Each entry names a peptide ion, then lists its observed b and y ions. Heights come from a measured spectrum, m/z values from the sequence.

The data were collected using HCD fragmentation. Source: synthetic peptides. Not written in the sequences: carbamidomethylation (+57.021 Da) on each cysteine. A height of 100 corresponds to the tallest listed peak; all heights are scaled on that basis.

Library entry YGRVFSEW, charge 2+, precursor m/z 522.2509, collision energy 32
205.097 55 y1
221.092 1 b2
377.193 13 b3
476.262 6 b4
623.330 20 b5
710.362 24 b6
823.410 2 y6
839.405 100 b7
880.431 7 y7

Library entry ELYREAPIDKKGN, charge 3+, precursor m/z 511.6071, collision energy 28
223.640 17 y4++
281.153 17 y5++
381.693 17 b6++
386.222 100 y7++
421.740 23 y8++
430.219 23 b7++
544.275 27 b9++
561.299 70 y5
562.298 10 b4
645.844 77 y11++
691.341 17 b5
702.386 23 y12++
762.378 87 b6
771.436 57 y7
1087.542 13 b9

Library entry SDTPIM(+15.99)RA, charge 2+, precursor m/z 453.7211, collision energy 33
203.066 63 b2
246.156 7 y2
253.641 1 y4++
302.168 93 y5++
304.114 12 b3
352.692 13 y6++
393.191 29 y3
506.276 40 y4
603.328 100 y5
704.376 15 y6
819.403 2 y7

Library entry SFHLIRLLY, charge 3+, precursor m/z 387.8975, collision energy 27
182.081 47 y1
235.108 3 b2
295.165 3 y2
372.167 16 b3
377.722 100 b6++
434.264 68 b7++
464.292 15 y7++
485.251 4 b4
490.806 14 b8++
537.827 10 y8++
564.350 11 y4
598.335 2 b5
677.434 8 y5
754.436 9 b6
790.519 19 y6
867.520 17 b7

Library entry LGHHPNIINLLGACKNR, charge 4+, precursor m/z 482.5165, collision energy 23
171.113 15 b2
175.119 2 y1
308.172 3 b3
328.667 12 b6++
353.177 12 y6++
385.209 22 b7++
409.719 5 y7++
427.247 3 b12+++
441.751 16 b8++
445.231 35 b4
466.261 11 y8++
494.945 100 y13+++
498.772 29 b9++
523.282 56 y9++
540.631 8 y14+++
555.314 23 b10++
577.287 12 y4
579.824 38 y10++
586.318 29 y15+++
605.325 58 y16+++
640.367 10 b12++
656.326 6 b6
675.886 5 b13++
693.388 9 y12++
705.346 31 y6
741.914 15 y13++
769.410 10 b7
810.444 4 y14++

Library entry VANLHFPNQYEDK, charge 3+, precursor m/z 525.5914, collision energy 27
147.113 4 y1
171.113 18 b2
262.140 8 y2
268.153 1 b5++
341.687 2 b6++
391.182 3 y3
447.204 6 y7++
511.264 2 b9++
520.738 3 y8++
535.299 4 b5
554.246 9 y4
589.267 25 y9++
645.809 8 y10++
682.367 3 b6
702.831 59 y11++
738.349 100 y12++
796.347 3 y6
893.400 30 y7
1040.468 15 y8
1177.527 4 y9

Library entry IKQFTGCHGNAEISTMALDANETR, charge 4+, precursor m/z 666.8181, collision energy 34
175.119 33 y1
242.186 11 b2
276.167 19 y2
370.245 7 b3
405.209 9 y3
515.250 6 b9++
519.252 24 y4
561.266 5 y10++
590.289 64 y5
607.790 12 b11++
672.312 69 b12++
705.316 100 y6
728.854 28 b13++
772.370 13 b14++
818.400 60 y7
822.894 25 b15++
835.413 7 b7
889.437 42 y8
923.932 6 b17++
1020.478 7 y9
1121.526 7 y10

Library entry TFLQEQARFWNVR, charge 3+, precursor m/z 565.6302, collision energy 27
175.119 4 y1
249.123 16 b2
362.207 2 b3
439.243 1 y6++
474.762 2 y7++
538.791 4 y8++
603.312 18 y9++
667.342 41 y10++
721.378 1 y5
723.884 100 y11++
797.418 6 y12++

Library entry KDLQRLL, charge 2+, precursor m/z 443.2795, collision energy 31
132.102 2 y1
244.129 5 b2
321.190 2 b5++
377.732 3 b6++
401.287 5 y3
529.346 22 y4
642.430 51 y5
757.457 100 y6

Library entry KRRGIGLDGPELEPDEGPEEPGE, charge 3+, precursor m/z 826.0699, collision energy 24
148.060 2 y1
205.082 5 y2
302.135 70 y3
431.177 3 y4
448.775 9 b8++
590.333 3 b11++
646.875 3 b12++
657.273 1 y6
711.397 14 b13++
714.294 1 y7
817.436 11 b15++
881.958 9 b16++
896.542 4 b8
910.469 12 b17++
1023.516 15 b19++
1055.416 2 y10
1088.037 100 b20++
1165.075 2 b22++

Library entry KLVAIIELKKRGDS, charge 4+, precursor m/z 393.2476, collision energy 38
106.050 7 y1
242.186 24 b2
341.255 34 b3
345.698 27 y6++
402.240 48 y7++
412.292 100 b4
434.199 24 y4
466.762 31 y8++
523.304 38 y9++
525.376 28 b5
562.294 79 y5
579.846 4 y10++
615.364 3 y11++
690.389 65 y6
803.473 48 y7
932.516 28 y8
1045.600 4 y9

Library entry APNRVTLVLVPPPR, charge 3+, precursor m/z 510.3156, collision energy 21
233.642 24 y4++
283.176 4 y5++
369.224 4 y3
376.724 3 b7++
426.259 17 b8++
466.277 100 y4
482.801 45 b9++
532.335 14 b10++
538.310 2 b5
565.346 13 y5
639.357 1 b6
678.430 9 y6
752.441 6 b7
851.510 15 b8
964.594 23 b9
1063.662 8 b10